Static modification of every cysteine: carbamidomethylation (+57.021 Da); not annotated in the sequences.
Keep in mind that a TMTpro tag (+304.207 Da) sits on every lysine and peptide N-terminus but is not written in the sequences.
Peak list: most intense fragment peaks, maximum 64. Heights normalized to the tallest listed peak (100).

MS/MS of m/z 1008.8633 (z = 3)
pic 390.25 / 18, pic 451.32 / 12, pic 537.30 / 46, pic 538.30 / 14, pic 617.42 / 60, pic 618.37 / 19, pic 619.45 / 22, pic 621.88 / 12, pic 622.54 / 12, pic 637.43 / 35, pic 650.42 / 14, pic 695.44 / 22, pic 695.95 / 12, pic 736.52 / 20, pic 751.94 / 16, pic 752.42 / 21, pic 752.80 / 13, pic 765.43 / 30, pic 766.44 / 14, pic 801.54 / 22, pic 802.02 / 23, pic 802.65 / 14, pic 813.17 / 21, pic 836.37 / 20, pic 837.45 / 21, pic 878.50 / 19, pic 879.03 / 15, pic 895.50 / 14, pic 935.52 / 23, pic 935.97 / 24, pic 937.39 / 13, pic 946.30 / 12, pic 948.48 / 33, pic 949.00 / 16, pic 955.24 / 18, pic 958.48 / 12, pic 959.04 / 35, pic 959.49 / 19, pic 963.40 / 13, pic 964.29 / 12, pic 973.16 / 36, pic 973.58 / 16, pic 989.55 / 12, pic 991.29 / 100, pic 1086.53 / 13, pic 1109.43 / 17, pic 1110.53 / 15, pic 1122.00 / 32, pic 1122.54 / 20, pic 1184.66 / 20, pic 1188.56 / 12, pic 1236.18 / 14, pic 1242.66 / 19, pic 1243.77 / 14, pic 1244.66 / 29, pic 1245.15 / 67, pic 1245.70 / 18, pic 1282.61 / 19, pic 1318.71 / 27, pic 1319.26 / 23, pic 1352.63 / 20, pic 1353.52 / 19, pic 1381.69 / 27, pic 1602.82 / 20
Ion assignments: {"390.25": "y4", "537.30": "y5 +F", "650.42": "y6 +I", "765.43": "y7 +D", "836.37": "y8 +A", "937.39": "y9 +T", "1109.43": "y11 +DG", "1352.63": "y13 +NE", "617.42": "b3 +LAQ", "1242.66": "b10", "801.54": "b13++ +FLV", "837.45": "b14++ +A", "958.48": "b16++ +NE", "1188.56": "b21++", "1245.15": "b22++ +I", "1122.00": "b20-H2O++", "538.30": "y5 isotope", "618.37": "b3 isotope", "766.44": "y7 isotope", "1110.53": "y11 isotope", "1243.77": "b10 isotope", "1353.52": "y13 isotope"}
Likeliest peptide: LAQPPAGFGVFLVANEDGTADIFTGGR
Probability correct: 0.90
Calculated monoisotopic mass: 3023.5677 Da
Share of listed intensity explained: 36%
Organism: Streptomyces formicae
Residues whose order the peaks leave open: L1-Q3, P4-V10, F11-V13, N15-E16, D17-G18, T24-R27

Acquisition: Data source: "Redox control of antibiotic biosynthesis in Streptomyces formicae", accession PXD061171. Organism(s): Streptomyces formicae. Proteins were proteolysed with trypsin. Spectra from Orbitrap Eclipse, fragmentation method CID. Fragment masses are of low resolution, good to about 0.5 m/z.